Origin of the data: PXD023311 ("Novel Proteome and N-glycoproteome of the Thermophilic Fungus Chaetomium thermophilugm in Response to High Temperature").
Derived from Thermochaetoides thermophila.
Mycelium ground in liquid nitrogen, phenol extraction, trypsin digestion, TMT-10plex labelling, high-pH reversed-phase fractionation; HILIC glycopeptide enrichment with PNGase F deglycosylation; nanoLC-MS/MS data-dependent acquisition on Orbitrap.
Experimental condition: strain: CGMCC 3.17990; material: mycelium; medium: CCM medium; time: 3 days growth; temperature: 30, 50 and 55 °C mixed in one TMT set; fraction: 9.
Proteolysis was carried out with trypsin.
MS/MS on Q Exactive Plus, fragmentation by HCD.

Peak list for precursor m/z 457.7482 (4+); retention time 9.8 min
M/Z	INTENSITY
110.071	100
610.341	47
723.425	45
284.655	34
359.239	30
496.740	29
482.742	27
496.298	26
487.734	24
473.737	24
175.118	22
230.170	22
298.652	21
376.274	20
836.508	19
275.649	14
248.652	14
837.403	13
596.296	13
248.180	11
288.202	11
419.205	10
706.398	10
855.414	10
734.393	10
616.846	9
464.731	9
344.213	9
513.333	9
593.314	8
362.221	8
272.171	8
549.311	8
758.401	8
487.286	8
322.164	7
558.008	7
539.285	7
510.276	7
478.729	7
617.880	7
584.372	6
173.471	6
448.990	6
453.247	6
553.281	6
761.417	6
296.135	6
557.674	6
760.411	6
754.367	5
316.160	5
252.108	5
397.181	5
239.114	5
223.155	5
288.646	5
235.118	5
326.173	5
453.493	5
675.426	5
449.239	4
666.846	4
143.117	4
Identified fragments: y1 +R (175.118), y2 +L (288.202), y3 +A (359.239), y4 +H (496.298), y4^2+ (248.652), y5 +N (610.341), y6 +L (723.425), y7 +I (836.508), y8^2+ +H (487.286), y11^2+ +TGT (616.846), b1 +(tmt)-N (344.213), b3 +N(deam)H (596.296), b3^2+ (298.652), b5 +TG (754.367), b6 +T (855.414), b7^2+ +H (496.740), b8^2+ +I (553.281), b10^2+ +LN (666.846), y5-NH3 (593.314), y6-NH3 (706.398), b6-H2O (837.403), b6-H2O^2+ (419.205), b7-H2O^2+ (487.734), prec-H2O^4+ (453.247), prec-NH3^4+ (453.493), internal HT (239.114), internal NH (252.108), internal HTG (296.135), internal HTGT (397.181), imm H (110.071), intact tag (230.170)
Sequence: (tmt)-NN(deam)HTGTHILNHALR
Confidence in the match: 0.80
Also possible: (tmt)-N(deam)NHTGTHILNHALR (0.15)
Protein match: Alanine--tRNA ligase (ALA1, G0SF58)
Residues: 743-756
Organism: Chaetomium thermophilum